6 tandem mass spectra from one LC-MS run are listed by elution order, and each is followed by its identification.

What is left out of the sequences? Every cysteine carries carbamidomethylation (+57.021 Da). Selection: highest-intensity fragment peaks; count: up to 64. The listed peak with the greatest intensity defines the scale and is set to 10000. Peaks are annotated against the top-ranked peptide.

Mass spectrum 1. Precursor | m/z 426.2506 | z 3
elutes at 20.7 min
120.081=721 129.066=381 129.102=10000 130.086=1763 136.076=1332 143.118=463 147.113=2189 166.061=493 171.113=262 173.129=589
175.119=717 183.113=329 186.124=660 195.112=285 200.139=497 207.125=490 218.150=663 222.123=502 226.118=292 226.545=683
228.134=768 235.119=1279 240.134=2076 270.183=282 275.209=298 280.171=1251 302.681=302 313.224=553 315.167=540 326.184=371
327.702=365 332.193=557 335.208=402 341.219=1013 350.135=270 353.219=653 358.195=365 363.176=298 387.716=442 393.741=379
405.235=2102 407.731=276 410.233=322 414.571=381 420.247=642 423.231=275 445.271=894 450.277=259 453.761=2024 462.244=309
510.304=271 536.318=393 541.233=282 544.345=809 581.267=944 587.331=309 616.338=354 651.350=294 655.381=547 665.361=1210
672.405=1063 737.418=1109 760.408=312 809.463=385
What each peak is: 147.113: y_1, 218.150: y_2, 332.193: y_3, 544.345: y_5, 672.405: y_6, 809.463: y_7, 405.235: y_7++, 453.761: y_8++, 510.304: y_9++, 129.102: y_1-H2O, 130.086: y_1-NH3, 200.139: y_2-H2O, 315.167: y_3-NH3, 655.381: y_6-NH3, 240.134: b_2-H2O, 353.219: b_3-H2O, 587.331: b_5-H2O, 358.195: b_6-H2O++, 407.731: b_7-H2O++, 420.247: precursor-H2O+++, 341.219: int. QVL, 363.176: int. PHQ, 462.244: int. PHQV
Ranked matches:
1. EKIPHQVLNAK, secure
PTMs: none

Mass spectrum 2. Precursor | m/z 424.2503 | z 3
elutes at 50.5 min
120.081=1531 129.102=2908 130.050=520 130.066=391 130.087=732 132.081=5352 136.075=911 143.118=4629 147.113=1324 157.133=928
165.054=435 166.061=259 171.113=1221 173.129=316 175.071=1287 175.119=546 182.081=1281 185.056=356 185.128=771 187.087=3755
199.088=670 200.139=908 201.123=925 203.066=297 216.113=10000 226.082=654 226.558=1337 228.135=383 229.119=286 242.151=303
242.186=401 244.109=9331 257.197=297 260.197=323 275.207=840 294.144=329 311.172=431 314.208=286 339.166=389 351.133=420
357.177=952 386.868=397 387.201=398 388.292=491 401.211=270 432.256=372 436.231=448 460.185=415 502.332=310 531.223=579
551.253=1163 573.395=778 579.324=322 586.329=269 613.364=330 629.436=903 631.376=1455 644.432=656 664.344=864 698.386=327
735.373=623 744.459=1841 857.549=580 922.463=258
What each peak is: 147.113: y_1, 275.207: y_2, 388.292: y_3, 502.332: y_4, 631.376: y_5, 744.459: y_6, 857.549: y_7, 171.113: b_2, 129.102: y_1-H2O, 130.087: y_1-NH3, 257.197: y_2-H2O, 613.364: y_5-H2O, 143.118: a_2
Ranked matches:
1. AVENIIENLKK, secure
PTMs: none

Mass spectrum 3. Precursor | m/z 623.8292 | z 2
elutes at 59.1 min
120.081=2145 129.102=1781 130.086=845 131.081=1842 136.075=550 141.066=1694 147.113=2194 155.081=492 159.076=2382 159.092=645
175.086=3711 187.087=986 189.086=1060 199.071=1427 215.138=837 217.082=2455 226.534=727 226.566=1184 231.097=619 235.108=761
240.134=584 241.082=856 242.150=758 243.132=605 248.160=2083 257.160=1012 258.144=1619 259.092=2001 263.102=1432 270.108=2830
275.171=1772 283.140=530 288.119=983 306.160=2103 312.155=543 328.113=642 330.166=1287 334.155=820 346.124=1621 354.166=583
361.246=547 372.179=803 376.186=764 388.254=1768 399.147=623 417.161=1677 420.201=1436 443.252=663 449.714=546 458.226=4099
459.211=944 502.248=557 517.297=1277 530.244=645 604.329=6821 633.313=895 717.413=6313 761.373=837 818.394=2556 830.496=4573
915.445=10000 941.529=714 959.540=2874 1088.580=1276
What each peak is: 147.113: y_1, 275.171: y_2, 388.254: y_3, 517.297: y_4, 604.329: y_5, 717.413: y_6, 830.496: y_7, 959.540: y_8, 1088.580: y_9, 159.076: b_2, 288.119: b_3, 417.161: b_4, 530.244: b_5, 129.102: y_1-H2O, 130.086: y_1-NH3, 257.160: y_2-H2O, 258.144: y_2-NH3, 941.529: y_8-H2O, 141.066: b_2-H2O, 270.108: b_3-H2O, 399.147: b_4-H2O, 131.081: a_2, 502.248: a_5, 189.086: int. SE-CO, 199.071: int. SE-H2O, 215.138: int. EL-CO, 217.082: int. SE, 231.097: int. EE-CO, 241.082: int. EE-H2O, 242.150: int. LQ, 243.132: int. EL, 259.092: int. EE, 312.155: int. LSE-H2O, 328.113: int. SEE-H2O, 330.166: int. LSE, 346.124: int. SEE, 443.252: int. ELLS, 458.226: int. SELQ
Ranked matches:
1. ASEELLSELQK, secure
PTMs: none
Probably co-isolated: FWPGQNVGMGR (2+), giving 334.155: b_2, 420.201: y_4, 633.313: y_6, 761.373: y_7, 818.394: y_8, 915.445: y_9

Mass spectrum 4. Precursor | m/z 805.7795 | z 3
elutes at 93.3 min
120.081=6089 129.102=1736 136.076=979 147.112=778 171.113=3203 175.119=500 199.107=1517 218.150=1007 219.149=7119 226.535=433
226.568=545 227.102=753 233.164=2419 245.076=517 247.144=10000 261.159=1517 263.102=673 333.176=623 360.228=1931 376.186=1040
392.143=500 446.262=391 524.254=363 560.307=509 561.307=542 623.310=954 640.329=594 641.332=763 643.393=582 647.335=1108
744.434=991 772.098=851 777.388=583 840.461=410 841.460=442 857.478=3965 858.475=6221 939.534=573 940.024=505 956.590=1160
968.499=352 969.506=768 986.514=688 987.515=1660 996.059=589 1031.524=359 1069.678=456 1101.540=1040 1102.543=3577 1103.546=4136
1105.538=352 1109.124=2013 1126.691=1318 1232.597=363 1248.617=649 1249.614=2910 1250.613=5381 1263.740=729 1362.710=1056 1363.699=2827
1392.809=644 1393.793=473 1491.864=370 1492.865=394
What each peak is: 175.119: y_1, 643.393: y_7, 744.434: y_8, 956.590: y_10, 1069.678: y_11, 1126.691: y_12, 1263.740: y_13, 1392.809: y_14, 1491.864: y_15, 939.534: y_19++, 996.059: y_20++, 1109.124: y_22++, 772.098: y_23+++, 199.107: b_2, 171.113: a_2, 1492.865: y_15 isotope
Ranked matches:
1. TPPELSADIVEHGIVLTGGGALLR, probable
PTMs: none

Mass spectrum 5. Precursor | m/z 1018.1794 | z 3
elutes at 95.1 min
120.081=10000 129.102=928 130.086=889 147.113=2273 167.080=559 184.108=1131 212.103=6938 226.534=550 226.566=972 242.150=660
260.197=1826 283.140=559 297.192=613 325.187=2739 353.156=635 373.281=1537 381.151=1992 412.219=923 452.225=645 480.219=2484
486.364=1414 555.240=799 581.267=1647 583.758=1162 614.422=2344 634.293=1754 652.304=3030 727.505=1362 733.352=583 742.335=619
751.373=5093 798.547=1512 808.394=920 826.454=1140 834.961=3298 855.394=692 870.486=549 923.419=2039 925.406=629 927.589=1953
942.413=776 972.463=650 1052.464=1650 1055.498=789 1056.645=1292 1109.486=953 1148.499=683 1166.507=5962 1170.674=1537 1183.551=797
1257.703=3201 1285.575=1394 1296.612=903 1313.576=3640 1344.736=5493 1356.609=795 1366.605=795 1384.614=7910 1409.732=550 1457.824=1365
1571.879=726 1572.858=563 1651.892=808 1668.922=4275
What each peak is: 147.113: y_1, 260.197: y_2, 373.281: y_3, 486.364: y_4, 614.422: y_5, 727.505: y_6, 798.547: y_7, 927.589: y_8, 1170.674: y_10, 1257.703: y_11, 1344.736: y_12, 1457.824: y_13, 1668.922: y_15, 834.961: y_15++, 870.486: y_16++, 381.151: b_4, 480.219: b_5, 581.267: b_6, 652.304: b_7, 751.373: b_8, 808.394: b_9, 923.419: b_10, 1052.464: b_11, 1109.486: b_12, 1166.507: b_13, 583.758: b_13++, 1313.576: b_14, 1384.614: b_15, 129.102: y_1-H2O, 130.086: y_1-NH3, 1651.892: y_15-NH3, 826.454: y_15-NH3++, 634.293: b_7-H2O, 1148.499: b_13-H2O, 1366.605: b_15-H2O, 353.156: a_4, 452.225: a_5, 1285.575: a_14, 1356.609: a_15, 184.108: int. PN-CO, 212.103: int. PN, 242.150: int. IQ, 283.140: int. APN, 325.187: int. PNL, 412.219: int. PNLS, 120.081: immonium F
Ranked matches:
1. DAGHVTAVGDEGGFAPNLSSNEEAIQLLIK, secure
PTMs: none

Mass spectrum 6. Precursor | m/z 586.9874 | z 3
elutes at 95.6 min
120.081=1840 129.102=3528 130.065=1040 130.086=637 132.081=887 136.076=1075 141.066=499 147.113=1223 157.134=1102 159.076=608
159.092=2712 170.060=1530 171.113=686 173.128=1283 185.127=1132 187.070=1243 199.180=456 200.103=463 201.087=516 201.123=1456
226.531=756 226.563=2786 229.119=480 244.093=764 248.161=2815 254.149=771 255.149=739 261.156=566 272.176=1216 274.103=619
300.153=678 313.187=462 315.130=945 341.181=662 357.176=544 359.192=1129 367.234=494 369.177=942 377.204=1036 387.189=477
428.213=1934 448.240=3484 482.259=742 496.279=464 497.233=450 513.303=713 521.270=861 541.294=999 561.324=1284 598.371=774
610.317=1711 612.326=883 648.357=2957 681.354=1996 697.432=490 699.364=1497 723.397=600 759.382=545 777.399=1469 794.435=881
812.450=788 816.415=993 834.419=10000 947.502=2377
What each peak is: 147.113: y_1, 248.161: y_2, 377.204: y_3, 448.240: y_4, 561.324: y_5, 648.357: y_6, 777.399: y_7, 834.419: y_8, 947.502: y_9, 185.127: b_2, 313.187: b_3, 428.213: b_4, 541.294: b_5, 612.326: b_6, 699.364: b_7, 812.450: b_8, 129.102: y_1-H2O, 130.086: y_1-NH3, 359.192: y_3-H2O, 759.382: y_7-H2O, 816.415: y_8-H2O, 681.354: b_7-H2O, 794.435: b_8-H2O, 157.134: a_2, 513.303: a_5, 141.066: int. AS-H2O, 159.076: int. AS, 171.113: int. LG, 173.128: int. SL-CO, 187.070: int. GE, 200.103: int. AQ, 201.087: int. AE, 201.123: int. SL, 229.119: int. DI, 244.093: int. QD, 274.103: int. GES, 300.153: int. DIA, 315.130: int. AQD, 357.176: int. QDI, 387.189: int. DIAS
Ranked matches:
1. LAQDIASLLGESIAETK, secure
PTMs: none

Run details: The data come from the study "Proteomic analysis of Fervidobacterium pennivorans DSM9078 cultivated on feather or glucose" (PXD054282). The sample is from Fervidobacterium pennivorans DSM 9078. The sample: strain: DSM 9078; genome: CP003260. enzyme=trypsin. MS used: Orbitrap Exploris 480.